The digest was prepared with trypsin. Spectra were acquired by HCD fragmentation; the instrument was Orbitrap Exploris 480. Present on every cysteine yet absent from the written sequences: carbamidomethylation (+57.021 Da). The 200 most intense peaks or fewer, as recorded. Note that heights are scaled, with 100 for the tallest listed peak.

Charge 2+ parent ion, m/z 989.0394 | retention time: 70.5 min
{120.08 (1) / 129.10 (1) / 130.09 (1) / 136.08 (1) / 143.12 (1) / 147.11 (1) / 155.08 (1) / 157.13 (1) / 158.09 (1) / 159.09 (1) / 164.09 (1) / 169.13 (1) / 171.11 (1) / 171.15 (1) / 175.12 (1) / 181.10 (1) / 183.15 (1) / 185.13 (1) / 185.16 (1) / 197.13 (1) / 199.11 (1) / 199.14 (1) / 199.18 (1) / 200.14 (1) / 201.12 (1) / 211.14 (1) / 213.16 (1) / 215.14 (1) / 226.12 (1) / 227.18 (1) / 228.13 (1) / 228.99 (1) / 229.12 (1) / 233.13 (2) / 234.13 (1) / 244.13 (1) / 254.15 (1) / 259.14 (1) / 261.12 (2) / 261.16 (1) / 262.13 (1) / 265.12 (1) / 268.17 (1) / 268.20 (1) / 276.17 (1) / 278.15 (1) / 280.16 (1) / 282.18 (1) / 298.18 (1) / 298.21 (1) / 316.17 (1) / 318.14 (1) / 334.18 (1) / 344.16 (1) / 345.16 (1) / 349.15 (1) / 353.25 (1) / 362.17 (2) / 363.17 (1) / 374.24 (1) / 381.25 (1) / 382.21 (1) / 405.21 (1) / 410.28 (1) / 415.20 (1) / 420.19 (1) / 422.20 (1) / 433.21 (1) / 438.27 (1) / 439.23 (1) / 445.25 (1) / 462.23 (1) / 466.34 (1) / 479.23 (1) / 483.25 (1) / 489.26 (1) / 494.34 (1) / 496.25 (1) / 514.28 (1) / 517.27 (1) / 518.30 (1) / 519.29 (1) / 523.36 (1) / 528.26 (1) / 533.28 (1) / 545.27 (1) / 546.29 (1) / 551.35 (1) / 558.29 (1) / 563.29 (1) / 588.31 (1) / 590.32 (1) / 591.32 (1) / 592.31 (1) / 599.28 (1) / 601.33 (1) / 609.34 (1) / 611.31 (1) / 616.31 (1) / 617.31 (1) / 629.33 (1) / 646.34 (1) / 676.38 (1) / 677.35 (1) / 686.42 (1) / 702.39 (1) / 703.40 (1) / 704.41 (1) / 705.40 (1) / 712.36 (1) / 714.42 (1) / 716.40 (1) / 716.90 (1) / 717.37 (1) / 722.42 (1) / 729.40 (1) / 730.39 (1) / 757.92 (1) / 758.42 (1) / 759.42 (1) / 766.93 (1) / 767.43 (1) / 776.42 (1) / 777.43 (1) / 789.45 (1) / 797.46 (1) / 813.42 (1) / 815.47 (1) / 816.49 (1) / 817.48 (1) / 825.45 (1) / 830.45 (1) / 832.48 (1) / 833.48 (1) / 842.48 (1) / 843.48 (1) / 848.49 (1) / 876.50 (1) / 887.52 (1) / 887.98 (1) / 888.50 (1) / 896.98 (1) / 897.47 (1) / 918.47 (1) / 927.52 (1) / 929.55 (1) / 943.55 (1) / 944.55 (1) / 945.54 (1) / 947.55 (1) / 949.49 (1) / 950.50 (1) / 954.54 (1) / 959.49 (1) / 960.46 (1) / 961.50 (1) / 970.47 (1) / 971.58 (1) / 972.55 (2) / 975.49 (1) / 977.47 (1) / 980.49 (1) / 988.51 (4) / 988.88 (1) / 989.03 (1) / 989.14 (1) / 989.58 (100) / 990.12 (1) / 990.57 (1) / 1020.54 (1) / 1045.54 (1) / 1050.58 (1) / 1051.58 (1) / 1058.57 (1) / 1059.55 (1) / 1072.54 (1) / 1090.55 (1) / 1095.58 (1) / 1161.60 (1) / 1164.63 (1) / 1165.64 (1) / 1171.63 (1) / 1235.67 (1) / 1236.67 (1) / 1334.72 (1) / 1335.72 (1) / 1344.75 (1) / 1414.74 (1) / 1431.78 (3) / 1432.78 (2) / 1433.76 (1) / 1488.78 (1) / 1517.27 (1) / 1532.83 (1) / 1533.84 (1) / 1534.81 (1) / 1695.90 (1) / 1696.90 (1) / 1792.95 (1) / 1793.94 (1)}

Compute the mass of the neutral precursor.
Computed: 1976.064 Da. Method: (m/z − 1.00728) × 2.

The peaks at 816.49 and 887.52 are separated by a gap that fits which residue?
The two peaks differ by 71.03; this matches alanine (A), residue mass 71.04.

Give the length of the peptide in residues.
The peptide is 18 residues long.

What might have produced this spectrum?
ALPYTPVANYAIITDLNK (0.99)

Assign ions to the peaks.
129.10 -> y1-H2O, 130.09 -> y1-NH3, 136.08 -> Imm-Y, 147.11 -> y1, 157.13 -> a2, 185.13 -> b2, 244.13 -> y2-NH3, 261.16 -> y2, 268.17 -> int PVA, 280.16 -> int TPV-H2O, 282.18 -> b3, 298.18 -> int TPV, 298.21 -> int AII, 344.16 -> int PYT-H2O, 345.16 -> int PYT-H2O M+1, 349.15 -> int ANY, 362.17 -> int PYT, 363.17 -> int PYT M+1, 374.24 -> y3, 382.21 -> int PVAN, 420.19 -> int ANYA, 445.25 -> b4, 462.23 -> int NYAI, 489.26 -> y4, 518.30 -> a5, 545.27 -> int PVANY, 546.29 -> b5, 558.29 -> int PYTPV, 590.32 -> y5, 591.32 -> y5 M+1, 609.34 -> y11-H2O²⁺, 616.31 -> int PVANYA, 617.31 -> int PVANYA M+1, 629.33 -> int PYTPVA, 703.40 -> y6, 716.40 -> y13²⁺, 716.90 -> y13²⁺ M+1, 757.92 -> y14-H2O²⁺, 758.42 -> y14-H2O²⁺ M+1, 766.93 -> y14²⁺, 767.43 -> y14²⁺ M+1, 816.49 -> y7, 887.52 -> y8, 887.98 -> y16-H2O²⁺, 896.98 -> y16²⁺, 897.47 -> y16²⁺ M+1, 989.03 -> precursor²⁺, 1050.58 -> y9, 1051.58 -> y9 M+1, 1072.54 -> b10-H2O, 1090.55 -> b10, 1161.60 -> b11, 1164.63 -> y10, 1165.64 -> y10 M+1, 1235.67 -> y11, 1236.67 -> y11 M+1, 1334.72 -> y12, 1414.74 -> y13-NH3, 1431.78 -> y13, 1432.78 -> y13 M+1, 1488.78 -> b14, 1532.83 -> y14, 1533.84 -> y14 M+1, 1695.90 -> y15, 1696.90 -> y15 M+1, 1792.95 -> y16

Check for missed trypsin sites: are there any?
Count: 0.

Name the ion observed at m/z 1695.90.
m/z 1695.90 is due to y15, that is, the last 15 residues (YTPVANYAIITDLNK), charge 1+.